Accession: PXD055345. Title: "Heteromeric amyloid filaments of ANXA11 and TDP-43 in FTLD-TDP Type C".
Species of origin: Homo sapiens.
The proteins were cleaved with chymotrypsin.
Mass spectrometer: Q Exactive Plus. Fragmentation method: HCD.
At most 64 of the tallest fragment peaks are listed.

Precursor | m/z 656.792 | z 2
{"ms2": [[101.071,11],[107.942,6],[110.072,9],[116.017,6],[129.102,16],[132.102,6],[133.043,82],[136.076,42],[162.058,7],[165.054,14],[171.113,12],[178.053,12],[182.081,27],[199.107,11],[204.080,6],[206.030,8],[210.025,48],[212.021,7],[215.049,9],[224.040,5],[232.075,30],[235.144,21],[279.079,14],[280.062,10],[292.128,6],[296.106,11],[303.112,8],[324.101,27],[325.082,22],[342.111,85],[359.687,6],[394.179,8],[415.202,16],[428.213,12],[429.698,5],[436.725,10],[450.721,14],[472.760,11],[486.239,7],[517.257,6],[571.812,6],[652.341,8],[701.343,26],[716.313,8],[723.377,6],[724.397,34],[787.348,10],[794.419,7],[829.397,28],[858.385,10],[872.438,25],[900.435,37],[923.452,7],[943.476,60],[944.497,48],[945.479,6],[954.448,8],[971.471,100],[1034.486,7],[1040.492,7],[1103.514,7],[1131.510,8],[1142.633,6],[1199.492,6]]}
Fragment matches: 101.071 Q immonium, 133.043 C(cam) immonium, 136.076 Y immonium, 171.113 b2, 182.081 y1, 303.112 int(AAC[Carbamidomethyl]), 324.101 y2-H2O, 342.111 y2, 415.202 b7 2+, 450.721 b8 2+, 486.239 b9 2+, 701.343 b6, 829.397 b7, 872.438 a8, 900.435 b8, 943.476 a9, 954.448 b9-NH3, 971.471 b9, 1103.514 a10, 1131.510 b10, 1199.492 y10
ID: IGMRNEQAAC[Carbamidomethyl]Y
Estimated confidence: 99%
Mods: carbamidomethylation on C10
Calculated monoisotopic mass: 1311.5700 Da
Explained intensity: 55%
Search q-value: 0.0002
Order not shown by the fragments: M3-E6